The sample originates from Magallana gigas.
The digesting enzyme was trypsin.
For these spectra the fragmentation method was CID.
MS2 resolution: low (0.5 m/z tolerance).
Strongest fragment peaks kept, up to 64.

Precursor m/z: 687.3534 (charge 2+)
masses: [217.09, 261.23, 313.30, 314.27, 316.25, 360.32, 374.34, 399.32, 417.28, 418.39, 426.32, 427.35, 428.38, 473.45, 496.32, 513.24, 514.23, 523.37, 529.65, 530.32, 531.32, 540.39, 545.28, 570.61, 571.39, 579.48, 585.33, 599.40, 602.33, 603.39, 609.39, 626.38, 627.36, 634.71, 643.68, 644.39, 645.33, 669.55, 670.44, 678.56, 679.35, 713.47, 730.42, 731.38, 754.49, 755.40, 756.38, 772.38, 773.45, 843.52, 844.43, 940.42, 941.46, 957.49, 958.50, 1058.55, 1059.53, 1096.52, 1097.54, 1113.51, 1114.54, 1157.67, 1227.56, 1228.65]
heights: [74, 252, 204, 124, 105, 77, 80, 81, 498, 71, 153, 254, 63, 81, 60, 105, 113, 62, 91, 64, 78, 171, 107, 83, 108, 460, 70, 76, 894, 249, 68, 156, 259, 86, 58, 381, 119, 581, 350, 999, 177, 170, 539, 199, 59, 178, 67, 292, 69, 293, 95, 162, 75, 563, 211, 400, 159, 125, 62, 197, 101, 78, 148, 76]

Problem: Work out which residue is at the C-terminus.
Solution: Residue: lysine (K).

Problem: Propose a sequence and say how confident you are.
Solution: SEVTNLQGQGVNK
How sure: almost certain
Lower-ranked matches: none

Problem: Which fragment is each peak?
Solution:
261.23,y2
360.32,y3
417.28,y4
545.28,y5
602.33,y6
730.42,y7
843.52,y8
957.49,y9
1058.55,y10
1157.67,y11
579.48,y11++
217.09,b2
316.25,b3
531.32,b5
644.39,b6
772.38,b7
1113.51,b11
1227.56,b12
585.33,y6-NH3
713.47,y7-NH3
513.24,b5-H2O
514.23,b5-NH3
626.38,b6-H2O
627.36,b6-NH3
754.49,b7-H2O
755.40,b7-NH3
940.42,b9-NH3
1096.52,b11-NH3
399.32,y4-H2O or b4-H2O
678.56,prec-H2O++
418.39,y4 isotope
603.39,y6 isotope
645.33,b6 isotope
731.38,y7 isotope
756.38,b7-NH3 isotope
773.45,b7 isotope
844.43,y8 isotope
941.46,b9-NH3 isotope
958.50,y9 isotope
1059.53,y10 isotope
1097.54,b11-NH3 isotope
1114.54,b11 isotope
1228.65,b12 isotope